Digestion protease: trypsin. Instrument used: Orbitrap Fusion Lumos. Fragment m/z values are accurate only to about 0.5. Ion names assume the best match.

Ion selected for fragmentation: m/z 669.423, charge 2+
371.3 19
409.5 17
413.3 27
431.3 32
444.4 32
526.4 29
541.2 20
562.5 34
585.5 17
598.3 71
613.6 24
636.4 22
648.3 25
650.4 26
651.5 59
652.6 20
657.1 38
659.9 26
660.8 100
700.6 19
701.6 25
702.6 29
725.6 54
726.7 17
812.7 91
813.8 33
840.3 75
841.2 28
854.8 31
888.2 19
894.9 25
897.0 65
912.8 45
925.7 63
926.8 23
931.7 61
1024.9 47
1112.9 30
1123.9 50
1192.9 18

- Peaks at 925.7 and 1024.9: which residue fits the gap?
  gap=99.2; residue=valine (V); residue mass=99.1

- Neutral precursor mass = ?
  1336.831 Da, from (m/z − 1.00728) × 2.

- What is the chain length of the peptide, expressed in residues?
  Its length is 13 residues.

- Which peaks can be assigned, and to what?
  660.8: precursor-H2O++
812.7: y8+
925.7: y9+
725.6: y7+
1123.9: y11+
1024.9: y10+
562.5: y11++
813.8: y8+ iso1
444.4: y4+
526.4: b5+
413.3: b4+
894.9: b9+
613.6: b6+
926.8: y9+ iso1
585.5: a6+
726.7: y7+ iso1

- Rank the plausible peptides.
  TIVVLSPALSPLK
Assignment confidence: near certain, 99%
Other contenders: none in contention

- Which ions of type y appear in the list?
  y4, y7, y8, y9, y10 and y11.

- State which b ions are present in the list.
  b4, b5, b6 and b9.

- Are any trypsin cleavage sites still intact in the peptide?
  Missed cleavages: none.

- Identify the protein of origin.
  CASTOR/POLLUX/SYM8 ion channel conserved domain-containing protein (SELMODRAFT_86132, D8R678), residues 229 to 241; the same sequence is also encoded elsewhere (other genes: 1).